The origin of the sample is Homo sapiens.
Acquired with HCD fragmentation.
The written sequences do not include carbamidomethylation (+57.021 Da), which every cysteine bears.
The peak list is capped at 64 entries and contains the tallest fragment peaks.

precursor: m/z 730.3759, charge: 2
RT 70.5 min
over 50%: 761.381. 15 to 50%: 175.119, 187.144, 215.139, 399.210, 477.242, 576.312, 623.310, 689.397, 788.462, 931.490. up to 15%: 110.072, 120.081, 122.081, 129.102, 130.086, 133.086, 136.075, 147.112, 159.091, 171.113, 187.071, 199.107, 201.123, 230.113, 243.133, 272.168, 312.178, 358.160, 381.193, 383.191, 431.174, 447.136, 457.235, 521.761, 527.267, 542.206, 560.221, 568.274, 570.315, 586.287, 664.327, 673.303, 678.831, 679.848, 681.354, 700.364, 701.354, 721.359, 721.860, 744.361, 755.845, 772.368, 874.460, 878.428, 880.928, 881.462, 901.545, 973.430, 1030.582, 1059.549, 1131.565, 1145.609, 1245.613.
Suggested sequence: TLGEQGLPHQSHR
Conf.: 99%
PTMs: none; Chemical formula: C61H98N22O20; Monoisotopic mass: 1458.7328 Da; Mass error: +3.1 ppm; Explained intensity: 54%; Organism: Homo sapiens
Labelled peaks: Imm-H at 110.072, internal-LG at 171.113, y1 at 175.119, internal-GE at 187.071, a2 at 187.144, b2 at 215.139, y2 at 312.178, y6++ at 381.193, b4-H2O at 383.191, y3 at 399.210, y8-H2O++ at 457.235, y9-NH3++ at 521.761, y4 at 527.267, b6-H2O at 568.274, b6 at 586.287, y11++ at 623.310, y5 at 664.327, y12++ at 679.848, b7-H2O at 681.354, prec-H2O++ at 721.359, prec-NH3++ at 721.860, y6-NH3 at 744.361, y6 at 761.381, y7 at 874.460, y8 at 931.490, y9 at 1059.549, y11 at 1245.613